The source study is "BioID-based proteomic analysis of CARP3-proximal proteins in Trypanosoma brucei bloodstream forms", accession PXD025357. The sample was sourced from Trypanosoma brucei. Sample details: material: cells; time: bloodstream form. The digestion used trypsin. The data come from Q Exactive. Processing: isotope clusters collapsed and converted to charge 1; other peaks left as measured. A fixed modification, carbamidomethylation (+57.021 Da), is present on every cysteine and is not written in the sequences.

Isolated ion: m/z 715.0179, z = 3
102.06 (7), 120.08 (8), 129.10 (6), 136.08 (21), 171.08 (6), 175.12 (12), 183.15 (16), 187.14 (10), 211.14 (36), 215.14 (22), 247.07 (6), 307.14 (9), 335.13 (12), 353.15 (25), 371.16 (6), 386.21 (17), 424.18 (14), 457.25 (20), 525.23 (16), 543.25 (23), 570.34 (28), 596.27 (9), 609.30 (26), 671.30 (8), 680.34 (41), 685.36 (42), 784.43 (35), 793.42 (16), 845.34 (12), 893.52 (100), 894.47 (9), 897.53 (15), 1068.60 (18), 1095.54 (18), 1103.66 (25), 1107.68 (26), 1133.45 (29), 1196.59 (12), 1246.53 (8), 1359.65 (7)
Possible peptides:
* MPEFQANEGEILVDIAPNR: probable
Monoisotopic mass: 2142.0416 Da
Precursor error: -4.5 ppm
Bonds covered: 8 of 18
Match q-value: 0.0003
Precursor neutral mass: 2142.032 Da
Order taken from the database: M1-E10, P17-N18
Peak annotations:
imm E	102.06
imm F	120.08
y1	175.12
y3	386.21
y4	457.25
y5	570.34
y6	685.36
y7	784.43
y8	897.53
b10	1133.45
b11	1246.53